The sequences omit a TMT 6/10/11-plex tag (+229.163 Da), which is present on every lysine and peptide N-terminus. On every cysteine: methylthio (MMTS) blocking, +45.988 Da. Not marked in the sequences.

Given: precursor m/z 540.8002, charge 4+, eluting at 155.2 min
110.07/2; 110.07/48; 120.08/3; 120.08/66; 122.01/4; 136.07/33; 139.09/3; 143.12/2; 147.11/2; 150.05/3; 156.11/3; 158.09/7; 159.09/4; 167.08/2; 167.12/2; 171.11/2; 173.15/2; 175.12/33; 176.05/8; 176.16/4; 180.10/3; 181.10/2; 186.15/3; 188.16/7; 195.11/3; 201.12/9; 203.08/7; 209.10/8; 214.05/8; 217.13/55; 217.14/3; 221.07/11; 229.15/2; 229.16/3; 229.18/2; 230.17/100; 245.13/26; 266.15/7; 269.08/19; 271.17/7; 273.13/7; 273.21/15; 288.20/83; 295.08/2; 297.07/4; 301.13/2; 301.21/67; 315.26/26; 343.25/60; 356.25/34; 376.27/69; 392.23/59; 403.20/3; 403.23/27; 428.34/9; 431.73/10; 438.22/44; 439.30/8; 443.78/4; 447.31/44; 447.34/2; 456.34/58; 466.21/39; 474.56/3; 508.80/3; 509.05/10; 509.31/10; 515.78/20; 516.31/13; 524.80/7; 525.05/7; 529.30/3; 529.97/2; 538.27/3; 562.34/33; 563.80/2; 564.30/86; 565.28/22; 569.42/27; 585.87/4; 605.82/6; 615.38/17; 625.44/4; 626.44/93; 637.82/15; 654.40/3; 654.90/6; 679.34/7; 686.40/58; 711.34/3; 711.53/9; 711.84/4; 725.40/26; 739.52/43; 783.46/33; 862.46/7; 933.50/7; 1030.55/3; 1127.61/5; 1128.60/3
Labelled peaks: imm(H) 110.07 | imm(Y) 136.07 | int(LG-CO) 143.12 | int(PP-CO) 167.12 | int(LG) 171.11 | int(PP) 195.11 | int(AH) 209.10 | intact tag 230.17 | int(PPA) 266.15 | int(HY-CO) 273.13 | int(M[Oxidation]M[Oxidation]) 295.08 | int(HY) 301.13 | a1 315.26 | b1 343.25 | y1 376.27 | int(PPAH) 403.20 | a2 428.34 | y5++ 431.73 | y2 447.31 | b2 456.34 | y10+++ 474.56 | y7++ 515.78 | prec-CH4SO++++ 524.80 | prec-CH4SO++++ M+1 525.05 | y3 562.34 | y8++ 564.30 | b3 569.42 | y9-CH4SO++ 605.82 | b4 626.44 | y9++ 637.82 | y10-CH4SO++ 679.34 | y10++ 711.34 | a5 711.53 | y10++ M+1 711.84 | y4 725.40 | b5 739.52 | y5 862.46 | y6 933.50 | y7 1030.55
Assignment: LILGLM[Oxidation]M[Oxidation]PPAHYDAK (confidence 0.99)
Error: -7.9 ppm | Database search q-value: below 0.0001 | Order taken from the database: none

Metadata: The study covers Mus musculus and Rattus norvegicus. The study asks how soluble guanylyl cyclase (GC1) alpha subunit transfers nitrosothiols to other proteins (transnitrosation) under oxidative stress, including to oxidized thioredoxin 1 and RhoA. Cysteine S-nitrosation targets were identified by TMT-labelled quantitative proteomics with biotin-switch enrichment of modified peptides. Enzyme used for proteolysis: trypsin. The mass spectrometer was Q Exactive HF.